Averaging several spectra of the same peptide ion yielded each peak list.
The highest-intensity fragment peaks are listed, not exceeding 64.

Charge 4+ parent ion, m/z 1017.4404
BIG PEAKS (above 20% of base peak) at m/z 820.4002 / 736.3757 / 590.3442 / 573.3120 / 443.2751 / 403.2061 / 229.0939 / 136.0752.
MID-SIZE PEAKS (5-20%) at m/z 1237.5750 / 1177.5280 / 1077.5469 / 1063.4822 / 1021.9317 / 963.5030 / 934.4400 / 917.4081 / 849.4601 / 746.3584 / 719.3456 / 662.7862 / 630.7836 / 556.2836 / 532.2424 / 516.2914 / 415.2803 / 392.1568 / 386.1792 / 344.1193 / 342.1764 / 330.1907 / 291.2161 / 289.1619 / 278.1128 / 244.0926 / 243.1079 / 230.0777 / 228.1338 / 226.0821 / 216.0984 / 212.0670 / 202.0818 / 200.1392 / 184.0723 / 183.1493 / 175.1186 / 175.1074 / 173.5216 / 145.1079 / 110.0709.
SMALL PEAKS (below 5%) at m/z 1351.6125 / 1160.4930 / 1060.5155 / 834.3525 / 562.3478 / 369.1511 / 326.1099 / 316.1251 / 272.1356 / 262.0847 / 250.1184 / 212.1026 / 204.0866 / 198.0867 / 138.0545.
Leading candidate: (+144.10)-ANIFDDNENM(+15.99)QNTNNYIDNNSNNC(+57.02)NNLYGINNR
ID confidence: 0.99
Alternative assignments: nothing close
Elemental formula: C161[13C]3H248N53[15N]O64S2 | Order not fixed by the main ion series: A1-N2, M10-N22
Ions assigned:
ion	m/z
imm. Y	136.0752
tag ion	145.1079
y1	175.1186
internal NS-H2O	184.0723
internal NT-H2O	198.0867
internal NI-CO	200.1392
internal NS	202.0818
internal NT	216.0984
internal NE-H2O	226.0821
internal NI	228.1338
internal NN	229.0939
internal DN	230.0777
internal QN	243.1079
internal NE	244.0926
internal NY-CO	250.1184
internal NM(+15.99)	262.0847
y2-NH3	272.1356
internal NY	278.1128
y2	289.1619
internal NNS	316.1251
b2	330.1907
internal NNL	342.1764
internal DNN	344.1193
y3-NH3	386.1792
internal NNY	392.1568
y3	403.2061
a3	415.2803
b3	443.2751
y4	516.2914
y5-NH3	556.2836
a4	562.3478
y5	573.3120
b4	590.3442
y6-NH3	719.3456
y6	736.3757
b6	820.4002
y7	849.4601
b7-NH3	917.4081
b7	934.4400
y8	963.5030
y9-NH3	1060.5155
b8	1063.4822
y9	1077.5469
b9-NH3	1160.4930
b9	1177.5280
y10	1237.5750
y11	1351.6125

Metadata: The sample under study is from Plasmodium falciparum. Peptides were fragmented with HCD.